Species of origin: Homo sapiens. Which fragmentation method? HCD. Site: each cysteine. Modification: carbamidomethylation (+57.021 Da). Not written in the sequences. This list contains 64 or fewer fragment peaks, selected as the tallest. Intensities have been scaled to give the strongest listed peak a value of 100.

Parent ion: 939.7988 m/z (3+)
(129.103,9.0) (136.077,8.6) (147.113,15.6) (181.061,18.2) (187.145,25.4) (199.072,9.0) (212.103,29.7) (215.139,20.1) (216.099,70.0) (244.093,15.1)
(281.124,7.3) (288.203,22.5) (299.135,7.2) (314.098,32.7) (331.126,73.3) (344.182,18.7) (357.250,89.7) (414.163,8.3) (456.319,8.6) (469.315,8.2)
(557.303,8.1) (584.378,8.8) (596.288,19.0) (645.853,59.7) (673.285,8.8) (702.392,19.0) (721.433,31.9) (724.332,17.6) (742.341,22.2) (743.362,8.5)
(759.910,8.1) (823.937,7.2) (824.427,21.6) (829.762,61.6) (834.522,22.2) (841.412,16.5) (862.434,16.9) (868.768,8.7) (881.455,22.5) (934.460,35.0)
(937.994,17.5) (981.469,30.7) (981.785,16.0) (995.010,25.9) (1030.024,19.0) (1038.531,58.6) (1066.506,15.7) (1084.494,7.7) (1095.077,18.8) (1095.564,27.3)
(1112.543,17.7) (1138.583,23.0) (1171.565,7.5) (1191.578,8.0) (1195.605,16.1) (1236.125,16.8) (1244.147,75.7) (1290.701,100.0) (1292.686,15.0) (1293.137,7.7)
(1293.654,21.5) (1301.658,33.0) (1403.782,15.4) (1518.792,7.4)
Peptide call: SQDPNSLSNLDQDLPNNMIHQVPIK
Reliability: firm, 99%
Theoretical neutral mass: 2816.3763 Da; Mass error: -0.6 ppm; Share of listed intensity explained: 71%; Source protein: UDP-glucose:glycoprotein glucosyltransferase 1 (UGGT1, Q9NYU2); Position in protein: 1442-1466
What each peak is: 129.10 -> y1-H2O, 147.11 -> y1, 199.07 -> b2-NH3, 212.10 -> PN internal, 216.10 -> b2, 244.09 -> QD internal, 281.12 -> PNS-H2O internal, 299.14 -> PNS internal, 314.10 -> b3-NH3, 331.13 -> b3, 357.25 -> y3, 414.16 -> DPNS internal, 456.32 -> y4, 584.38 -> y5, 645.85 -> y11++, 702.39 -> y12++, 721.43 -> y6, 724.33 -> b7-H2O, 742.34 -> b7, 759.91 -> y13++, 823.94 -> y14++, 829.76 -> y22+++, 834.52 -> y7, 881.46 -> y15++, 937.99 -> y16++, 995.01 -> y17++, 1030.02 -> y18-NH3++, 1038.53 -> y18++, 1095.08 -> y19++, 1138.58 -> y20++, 1195.61 -> y21++, 1244.15 -> y22++, 1290.70 -> y11, 1293.14 -> y23-NH3++, 1301.66 -> y23++, 1403.78 -> y12, 1518.79 -> y13